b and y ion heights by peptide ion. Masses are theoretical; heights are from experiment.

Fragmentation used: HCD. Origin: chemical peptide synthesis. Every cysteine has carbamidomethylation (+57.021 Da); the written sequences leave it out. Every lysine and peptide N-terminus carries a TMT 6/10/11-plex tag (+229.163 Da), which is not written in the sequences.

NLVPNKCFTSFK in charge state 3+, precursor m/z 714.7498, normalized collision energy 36
344.213	390	b1
376.276	360	y1
457.297	799	b2
523.344	110	y2
556.366	839	b3
562.863	80	b6^2
610.376	150	y3
642.879	100	b7^2
688.394	110	y7^2
711.424	180	y4
716.413	90	b8^2
745.416	70	y8^2
766.937	70	b9^2
767.461	70	b5
793.942	999	y9^2
843.476	210	y10^2
858.492	120	y5
883.987	50	b11^2
900.018	80	y11^2
1018.523	160	y6
1586.876	110	y9

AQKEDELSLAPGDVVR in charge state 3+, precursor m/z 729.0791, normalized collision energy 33
175.119	285	y1
301.207	71	b1
373.256	500	y3
458.287	143	b4^2
515.800	999	b5^2
580.322	428	b6^2
636.864	285	b7^2
642.357	357	y6
680.380	428	b8^2
713.394	214	y7
736.922	357	b9^2
772.440	571	b10^2
826.478	71	y8
906.991	214	b13^2
913.510	143	y9
1155.637	143	y11

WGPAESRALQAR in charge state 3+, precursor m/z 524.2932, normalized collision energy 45
175.119	769	y1
246.156	140	y2
357.722	30	y6^2
374.215	180	y3
401.238	340	y7^2
416.250	300	b1
465.759	20	y8^2
473.271	999	b2
487.299	230	y4
507.272	160	b7^2
542.790	60	b8^2
549.804	60	y10^2
558.336	470	y5
570.324	60	b3
578.315	150	y11^2
641.361	290	b4
663.362	50	b10^2
770.403	170	b5
801.469	20	y7
857.435	40	b6
1001.549	20	y9
1013.537	20	b7
1155.623	20	y11

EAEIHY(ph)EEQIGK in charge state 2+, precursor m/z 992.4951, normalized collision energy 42
359.213	380	b1
376.276	320	y1
430.250	310	b2
433.297	420	y2
526.736	30	b6^2
546.381	180	y3
559.292	999	b3
591.258	20	b7^2
655.779	40	b8^2
672.377	390	b4
674.440	100	y4
803.482	90	y5
809.435	230	b5
932.525	100	y6
1052.465	60	b6
1175.555	50	y7
1181.508	60	b7
1310.550	50	b8
1312.614	30	y8
1438.609	30	b9

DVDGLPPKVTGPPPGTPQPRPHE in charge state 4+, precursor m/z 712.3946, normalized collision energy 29
148.060	40	y1
318.167	20	y5^2
345.197	40	b1
382.172	20	y3
430.722	310	y7^2
444.266	20	b2
481.246	50	y8^2
558.283	30	y10^2
559.292	90	b3
606.810	110	y11^2
616.314	250	b4
635.326	320	y5
640.884	90	b8^2
655.336	110	y12^2
683.847	20	y13^2
690.419	130	b9^2
706.727	170	y18^3
729.398	569	b5
740.942	140	b10^2
763.385	40	y6
769.453	999	b11^2
817.980	90	b12^2
822.469	20	b20^3
860.437	350	y7
900.506	10	b22^3
943.543	50	b15^2
961.485	20	y8
994.067	120	b16^2
1011.060	40	y17^2
1018.506	60	y9
1059.587	30	y18^2
1115.559	200	y10
1212.612	100	y11
1309.665	10	y12

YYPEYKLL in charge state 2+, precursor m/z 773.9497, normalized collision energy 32
393.234	759	b1
496.305	40	y6^2
556.297	719	b2
577.837	50	y7^2
602.444	120	y3
651.860	360	b6^2
708.402	320	b7^2
765.507	220	y4
782.392	160	b4
894.550	50	y5
945.456	70	b5
991.603	999	y6
1154.666	380	y7

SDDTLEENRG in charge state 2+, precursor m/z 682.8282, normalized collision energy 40
232.140	180	y2
317.202	130	b1
346.183	769	y3
432.229	300	b2
475.226	320	y4
547.256	999	b3
604.269	130	y5
648.304	739	b4
761.388	420	b5
818.400	669	y7
890.430	450	b6
933.427	190	y8

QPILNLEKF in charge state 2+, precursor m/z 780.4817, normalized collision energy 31
358.229	739	b1
455.282	30	b2
523.344	160	y2
568.366	90	b3
601.871	60	y8^2
652.387	110	y3
681.450	90	b4
697.942	170	b8^2
765.471	100	y4
795.493	80	b5
879.514	200	y5
908.577	50	b6
992.598	180	y6
1105.682	40	y7
1202.735	999	y8

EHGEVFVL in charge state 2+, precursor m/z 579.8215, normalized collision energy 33
132.102	10	y1
231.170	70	y2
341.672	450	b4^2
359.213	10	b1
391.206	999	b5^2
464.740	230	b6^2
496.272	30	b2
514.274	20	b7^2
682.336	90	b4
781.404	120	b5
928.473	70	b6